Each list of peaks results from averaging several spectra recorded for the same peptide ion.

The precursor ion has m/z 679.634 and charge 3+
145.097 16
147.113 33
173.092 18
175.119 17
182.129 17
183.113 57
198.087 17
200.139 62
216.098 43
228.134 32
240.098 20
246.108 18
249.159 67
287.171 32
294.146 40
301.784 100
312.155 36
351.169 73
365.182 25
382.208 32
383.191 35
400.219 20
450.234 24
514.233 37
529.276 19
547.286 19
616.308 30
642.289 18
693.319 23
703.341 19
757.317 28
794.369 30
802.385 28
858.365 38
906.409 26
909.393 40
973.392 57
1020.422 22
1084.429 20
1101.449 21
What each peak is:
147.11,y1
294.15,y2
351.17,y3
514.23,y4
642.29,y5
757.32,y6
858.37,y7
973.39,y8
1101.45,y9
228.13,b2
400.22,b4
547.29,b5
287.17,y3-CH4SO
450.23,y4-CH4SO
693.32,y6-CH4SO
794.37,y7-CH4SO
909.39,y8-CH4SO
1084.43,y9-NH3
312.16,b3-NH3
382.21,b4-H2O
383.19,b4-NH3
529.28,b5-H2O
616.31,b6-H2O
703.34,b7-H2O
200.14,a2
145.10,internal TA-CO
173.09,internal TA
198.09,internal SQ-H2O
216.10,internal SQ
What it could be:
1) QVTAFSSSQQDTDQYGM(+15.99)K (prob. 99%)
Mods: oxidation on M17
Elemental formula: C84H129N23O34S
Monoisotopic mass: 2035.8793 Da
Order not shown by the fragments: Q1-V2, T3-A4, S6-Q9

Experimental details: In terms of species, the sample is from Escherichia coli. How were the ions fragmented? By HCD.